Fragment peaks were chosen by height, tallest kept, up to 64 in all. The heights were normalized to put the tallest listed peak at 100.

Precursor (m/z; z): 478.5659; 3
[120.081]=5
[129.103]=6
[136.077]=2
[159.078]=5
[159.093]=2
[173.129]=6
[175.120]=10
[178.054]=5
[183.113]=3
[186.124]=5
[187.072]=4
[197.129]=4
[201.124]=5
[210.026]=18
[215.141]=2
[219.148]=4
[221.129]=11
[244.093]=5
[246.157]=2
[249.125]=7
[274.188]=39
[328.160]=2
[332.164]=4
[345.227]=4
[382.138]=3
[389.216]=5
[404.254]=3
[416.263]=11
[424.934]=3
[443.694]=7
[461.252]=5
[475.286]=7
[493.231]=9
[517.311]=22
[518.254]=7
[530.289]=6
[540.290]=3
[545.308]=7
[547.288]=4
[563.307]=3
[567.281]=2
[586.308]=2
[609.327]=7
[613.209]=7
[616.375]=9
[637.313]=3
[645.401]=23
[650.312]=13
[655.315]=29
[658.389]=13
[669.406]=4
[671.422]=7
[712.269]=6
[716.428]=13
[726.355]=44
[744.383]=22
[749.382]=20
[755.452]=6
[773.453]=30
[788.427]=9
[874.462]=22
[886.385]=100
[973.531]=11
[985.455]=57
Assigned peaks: 175.120 -> y1 +R; 274.188 -> y2 +V; 389.216 -> y3 +D; 518.254 -> y4 +E; 655.315 -> y5 +H; 328.160 -> y5++; 726.355 -> y6 +A; 886.385 -> y7 +C[+57.0215]; 443.694 -> y7++; 985.455 -> y8 +V; 493.231 -> y8++; 201.124 -> b2 +VT; 637.313 -> y5-H2O; 183.113 -> b2-H2O; 173.129 -> a2; 221.129 -> internal TF-CO; 249.125 -> internal TF; 382.138 -> internal HED; 120.081 -> imm(F)
Sequences that fit: {"VTTFVC[+57.0215]AHEDVR": "99%"}
Mass error: -0.7 ppm | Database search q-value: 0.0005 | Species: Chlamydomonas reinhardtii | Order not shown by the fragments: V1-T2, T3-F4

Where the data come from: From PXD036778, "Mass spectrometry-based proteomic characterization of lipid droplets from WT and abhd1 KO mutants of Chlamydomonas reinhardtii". The sample was obtained from Chlamydomonas reinhardtii. Sample conditions: material: isolated lipid droplets; treatment: nitrogen starvation; genotype: abhd1-2 knockout. Cleavage enzyme: trypsin. The spectra were recorded on Q Exactive HF.